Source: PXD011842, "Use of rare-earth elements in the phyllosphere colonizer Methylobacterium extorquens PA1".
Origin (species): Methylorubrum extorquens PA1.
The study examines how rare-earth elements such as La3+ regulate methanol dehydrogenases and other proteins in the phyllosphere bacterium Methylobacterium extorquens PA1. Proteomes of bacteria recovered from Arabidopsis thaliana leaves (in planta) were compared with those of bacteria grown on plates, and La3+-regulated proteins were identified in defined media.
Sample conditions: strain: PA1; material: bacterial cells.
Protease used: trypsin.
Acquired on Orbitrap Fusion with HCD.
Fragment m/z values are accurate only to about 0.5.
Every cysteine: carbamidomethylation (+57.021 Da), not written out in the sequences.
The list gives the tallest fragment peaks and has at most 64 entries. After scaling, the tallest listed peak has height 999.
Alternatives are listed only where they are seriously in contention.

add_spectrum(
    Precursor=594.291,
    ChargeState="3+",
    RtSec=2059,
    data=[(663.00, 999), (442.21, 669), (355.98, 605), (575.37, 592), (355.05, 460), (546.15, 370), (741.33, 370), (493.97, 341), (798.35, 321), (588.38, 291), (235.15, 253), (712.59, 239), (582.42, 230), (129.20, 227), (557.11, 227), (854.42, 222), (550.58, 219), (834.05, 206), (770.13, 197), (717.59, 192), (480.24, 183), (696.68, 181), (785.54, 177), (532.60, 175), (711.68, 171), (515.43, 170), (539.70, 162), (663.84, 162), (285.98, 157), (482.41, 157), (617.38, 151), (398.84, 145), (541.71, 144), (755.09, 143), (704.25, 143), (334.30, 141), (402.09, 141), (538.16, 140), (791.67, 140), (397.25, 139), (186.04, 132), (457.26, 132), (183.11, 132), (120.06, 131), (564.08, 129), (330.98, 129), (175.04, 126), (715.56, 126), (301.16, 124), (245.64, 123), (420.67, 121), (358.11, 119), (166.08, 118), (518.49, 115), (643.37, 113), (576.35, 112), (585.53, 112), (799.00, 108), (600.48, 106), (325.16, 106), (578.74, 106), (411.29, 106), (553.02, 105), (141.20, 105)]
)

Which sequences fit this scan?
GGADGVHLDRADEEALR
Estimated confidence: 0.99

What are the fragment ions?
175.04 y1; 186.04 b3; 301.16 b4; 358.11 b5; 442.21 y11³⁺; 457.26 b6; 480.24 y8²⁺; 575.37 y16³⁺; 617.38 y5; 663.00 y11²⁺; 712.59 y12²⁺; 741.33 y13²⁺; 798.35 y14²⁺; 834.05 y15²⁺